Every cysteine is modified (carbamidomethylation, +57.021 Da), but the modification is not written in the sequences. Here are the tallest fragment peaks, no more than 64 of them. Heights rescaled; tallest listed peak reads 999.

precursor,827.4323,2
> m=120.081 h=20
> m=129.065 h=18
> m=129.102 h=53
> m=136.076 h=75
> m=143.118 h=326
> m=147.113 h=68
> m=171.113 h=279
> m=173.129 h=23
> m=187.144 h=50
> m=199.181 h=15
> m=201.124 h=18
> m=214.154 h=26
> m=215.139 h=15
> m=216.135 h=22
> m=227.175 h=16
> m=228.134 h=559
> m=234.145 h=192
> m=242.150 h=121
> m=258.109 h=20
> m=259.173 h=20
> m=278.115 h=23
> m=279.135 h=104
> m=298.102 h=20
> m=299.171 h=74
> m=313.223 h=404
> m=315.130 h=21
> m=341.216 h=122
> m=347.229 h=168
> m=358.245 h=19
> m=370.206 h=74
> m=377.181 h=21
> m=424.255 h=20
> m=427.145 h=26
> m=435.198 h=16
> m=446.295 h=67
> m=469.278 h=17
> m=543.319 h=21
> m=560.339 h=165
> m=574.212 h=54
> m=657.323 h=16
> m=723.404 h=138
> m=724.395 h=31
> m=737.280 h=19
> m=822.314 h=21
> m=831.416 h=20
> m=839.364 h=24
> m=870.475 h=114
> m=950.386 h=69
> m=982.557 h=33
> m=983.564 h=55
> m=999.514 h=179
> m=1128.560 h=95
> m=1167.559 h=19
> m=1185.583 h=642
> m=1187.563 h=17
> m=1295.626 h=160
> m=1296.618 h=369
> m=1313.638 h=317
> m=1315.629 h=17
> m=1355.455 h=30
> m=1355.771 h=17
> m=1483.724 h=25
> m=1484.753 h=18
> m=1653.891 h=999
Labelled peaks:
m/z 147.11: y1
m/z 234.15: y2
m/z 347.23: y3
m/z 446.30: y4
m/z 560.34: y5
m/z 723.40: y6
m/z 870.48: y7
m/z 999.51: y8
m/z 1128.56: y9
m/z 1185.58: y10
m/z 1313.64: y11
m/z 657.32: y11^2+
m/z 171.11: b2
m/z 228.13: b3
m/z 341.22: b4
m/z 469.28: b5
m/z 129.10: y1-18
m/z 216.14: y2-18
m/z 543.32: y5-17
m/z 1167.56: y10-18
m/z 1295.63: y11-18
m/z 1296.62: y11-17
m/z 143.12: a2
m/z 313.22: a4
m/z 129.07: int AG
m/z 173.13: int LS-28
m/z 201.12: int LS
m/z 214.15: int IQ-28
m/z 242.15: int IQ
m/z 278.12: int YN
m/z 299.17: int GIQ
m/z 315.13: int QGE
m/z 370.21: int AGIQ
m/z 377.18: int YNV
m/z 120.08: F immonium
m/z 136.08: Y immonium
Rank 1: VAGIQGEEFYNVLSK (prob. 0.99)
PTMs: none
Mass error: +5.5 ppm
Backbone bonds with an ion: 13 of 14
Protein's organism: Sordaria macrospora
Precursor neutral mass: 1652.850 Da
Order taken from the database: V1-A2

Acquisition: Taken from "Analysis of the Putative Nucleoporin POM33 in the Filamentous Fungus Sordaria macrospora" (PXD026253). The sample was sourced from Sordaria macrospora. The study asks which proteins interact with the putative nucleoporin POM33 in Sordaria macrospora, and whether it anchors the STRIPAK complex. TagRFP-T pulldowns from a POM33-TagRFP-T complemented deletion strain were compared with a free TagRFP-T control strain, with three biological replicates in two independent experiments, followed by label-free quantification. Enzymatic digestion was performed using trypsin. Measurements were performed with Q Exactive HF as the instrument. Multiply charged fragments may be listed at their singly charged m/z, since the data were charge-deconvoluted.